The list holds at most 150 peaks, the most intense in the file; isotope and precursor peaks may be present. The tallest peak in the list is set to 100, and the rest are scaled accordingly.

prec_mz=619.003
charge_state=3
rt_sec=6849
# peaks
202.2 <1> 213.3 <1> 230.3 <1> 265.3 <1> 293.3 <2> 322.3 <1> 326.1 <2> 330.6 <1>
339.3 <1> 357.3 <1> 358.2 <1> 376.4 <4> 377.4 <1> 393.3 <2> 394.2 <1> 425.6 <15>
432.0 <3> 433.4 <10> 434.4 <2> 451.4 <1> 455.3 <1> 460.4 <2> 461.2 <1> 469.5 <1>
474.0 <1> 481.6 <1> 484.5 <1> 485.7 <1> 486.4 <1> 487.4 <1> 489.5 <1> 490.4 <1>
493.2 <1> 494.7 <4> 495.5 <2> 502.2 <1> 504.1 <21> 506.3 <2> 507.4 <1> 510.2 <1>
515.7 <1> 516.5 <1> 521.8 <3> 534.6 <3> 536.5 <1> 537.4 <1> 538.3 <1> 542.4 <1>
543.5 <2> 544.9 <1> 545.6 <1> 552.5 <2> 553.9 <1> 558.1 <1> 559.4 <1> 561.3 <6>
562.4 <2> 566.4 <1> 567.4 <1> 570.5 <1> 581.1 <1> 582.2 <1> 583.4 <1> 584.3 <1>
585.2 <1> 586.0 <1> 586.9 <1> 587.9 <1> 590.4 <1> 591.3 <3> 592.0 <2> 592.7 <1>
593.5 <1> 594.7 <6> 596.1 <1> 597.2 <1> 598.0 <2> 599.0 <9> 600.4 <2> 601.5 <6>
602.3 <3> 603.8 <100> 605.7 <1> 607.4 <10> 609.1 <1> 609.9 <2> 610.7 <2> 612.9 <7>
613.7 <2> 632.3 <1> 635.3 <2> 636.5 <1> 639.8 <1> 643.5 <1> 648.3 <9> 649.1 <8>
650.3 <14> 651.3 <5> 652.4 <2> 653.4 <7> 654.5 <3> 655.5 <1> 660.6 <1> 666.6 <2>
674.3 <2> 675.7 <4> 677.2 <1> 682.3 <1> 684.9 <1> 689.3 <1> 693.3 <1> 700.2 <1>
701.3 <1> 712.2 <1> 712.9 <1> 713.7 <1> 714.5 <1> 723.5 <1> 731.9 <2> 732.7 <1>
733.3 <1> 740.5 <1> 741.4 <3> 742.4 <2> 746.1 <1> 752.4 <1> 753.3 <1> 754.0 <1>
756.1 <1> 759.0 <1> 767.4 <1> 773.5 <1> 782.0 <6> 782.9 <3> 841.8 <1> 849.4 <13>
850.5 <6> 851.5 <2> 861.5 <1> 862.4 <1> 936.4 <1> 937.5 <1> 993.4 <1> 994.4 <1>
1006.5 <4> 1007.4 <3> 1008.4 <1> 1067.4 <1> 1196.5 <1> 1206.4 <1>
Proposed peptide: YEK[TMT6plex]PDGSPVFIAFR
Posterior probability: 0.99
Chemical formula: C85[13C]4H132N19[15N]O23; Theoretical neutral mass: 1853.9879 Da; Intensity explained: 23%; Backbone bonds with an ion: 6 of 13; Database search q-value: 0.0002; Protein: CD166 antigen (Alcam, Q61490); Protein positions: 58-71; Taxon: Mus musculus; Observed mass: 1853.987 Da
Marked peaks: y3 393.3; y7++ 425.6; b7++ 504.1; b8++ 552.5; b3 650.3; b3 iso1 651.3; y5 653.4; y5 iso1 654.5; b11++ 731.9; y12++ 782.0; y7 849.4; y7 iso1 850.5; b7 1006.5

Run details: The sample was prepared from Mus musculus. The sample: strain: C2C12; material: myoblast cells; treatment: APEX-galectin-1 proximity labeling; extract: streptavidin enrichment of biotinylated proteins. Proteolysis was carried out with trypsin. These are CID spectra acquired on Orbitrap Fusion. The fragment scans are low resolution (about ±0.5 m/z).